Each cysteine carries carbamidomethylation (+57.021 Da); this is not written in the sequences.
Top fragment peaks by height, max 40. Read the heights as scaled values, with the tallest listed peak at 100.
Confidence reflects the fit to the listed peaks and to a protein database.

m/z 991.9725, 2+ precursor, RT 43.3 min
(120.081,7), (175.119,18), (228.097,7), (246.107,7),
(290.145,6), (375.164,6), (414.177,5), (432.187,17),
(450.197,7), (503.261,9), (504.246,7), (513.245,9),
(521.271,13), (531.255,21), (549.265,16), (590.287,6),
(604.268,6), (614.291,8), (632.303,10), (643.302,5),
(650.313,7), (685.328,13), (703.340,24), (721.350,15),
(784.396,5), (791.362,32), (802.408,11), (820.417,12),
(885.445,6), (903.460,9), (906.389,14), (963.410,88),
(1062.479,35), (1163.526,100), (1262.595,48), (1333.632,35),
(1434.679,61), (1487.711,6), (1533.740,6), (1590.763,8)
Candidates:
1) TGSFGVTAVTVGDSNSNVN(deam)R (0.95)
PTMs: deamidation on N19
Molecular formula: C81H131N25O33
Calculated mass: 1981.9341 Da
Precursor mass error: -1.8 ppm
Intensity explained: 90%
Cleavages seen: 15 of 19
From protein: CD44 antigen (CD44, P16070)
Protein positions: 581-600
Taxon: Homo sapiens
Precursor neutral mass: 1981.930 Da
Assignments: Imm-F = 120.081, y1 = 175.119, b3-H2O = 228.097, b3 = 246.107, y2 = 290.145, b4-H2O = 375.164, b5-H2O = 432.187, b5 = 450.197, y4 = 503.261, a6 = 521.271, b6-H2O = 531.255, b6 = 549.265, y5 = 590.287, b7-H2O = 632.303, b7 = 650.313, b8-H2O = 703.340, b8 = 721.350, y7 = 791.362, b9-H2O = 802.408, b9 = 820.417, b10-H2O = 903.460, y8 = 906.389, y9 = 963.410, y10 = 1062.479, y11 = 1163.526, y12 = 1262.595, y13 = 1333.632, y14 = 1434.679, y15 = 1533.740, y16 = 1590.763

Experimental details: The sample was obtained from Homo sapiens. The digesting enzyme was trypsin. How were the ions fragmented? By HCD.